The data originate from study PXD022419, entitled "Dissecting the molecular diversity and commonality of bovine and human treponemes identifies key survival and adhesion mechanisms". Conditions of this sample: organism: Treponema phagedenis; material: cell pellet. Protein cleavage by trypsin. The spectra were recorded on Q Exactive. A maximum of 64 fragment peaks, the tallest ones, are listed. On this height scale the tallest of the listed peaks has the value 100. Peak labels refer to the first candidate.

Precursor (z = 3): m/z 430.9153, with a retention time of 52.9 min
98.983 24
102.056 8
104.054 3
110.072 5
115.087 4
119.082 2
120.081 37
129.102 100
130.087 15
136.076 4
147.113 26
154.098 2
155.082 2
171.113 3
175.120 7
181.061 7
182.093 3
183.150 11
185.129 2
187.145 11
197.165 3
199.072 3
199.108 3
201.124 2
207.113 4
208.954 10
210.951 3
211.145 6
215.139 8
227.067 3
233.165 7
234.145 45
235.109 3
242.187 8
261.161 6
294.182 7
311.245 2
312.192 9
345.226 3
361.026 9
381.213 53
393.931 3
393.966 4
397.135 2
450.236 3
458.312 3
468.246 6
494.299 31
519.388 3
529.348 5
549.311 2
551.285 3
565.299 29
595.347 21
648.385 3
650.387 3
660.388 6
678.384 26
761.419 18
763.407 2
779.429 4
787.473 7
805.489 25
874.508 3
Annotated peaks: y1 (147.11), y2 (234.15), y3 (381.21), y4 (494.30), y5 (595.35), y7 (805.49), y1-H2O (129.10), y1-NH3 (130.09), y7-H2O (787.47), b2-H2O (227.07), b4-H2O (468.25), b5-H2O (565.30), b6-H2O (678.38), b7-H2O (779.43), a1 (102.06), int PL-CO (183.15), int LT-CO (187.15), int FS-CO (207.11), int PL (211.15), int LT (215.14), int LF-CO (233.17), int FS (235.11), int LK (242.19), int LF (261.16), int PLT-H2O (294.18), int PLT (312.19), imm. F (120.08)
Putative IDs:
  EDLKPLTLFSK	99%
Molecular formula: C60H99N13O18 | Precursor error: +0.7 ppm | Explained intensity: 75% | Cleavages seen: 6 of 10 | Protein match: Cyclic nucleotide-binding domain protein (FUT82_06200, A0A0B7GQQ2) | Position in protein: 27-37 | Precursor neutral mass: 1289.724 Da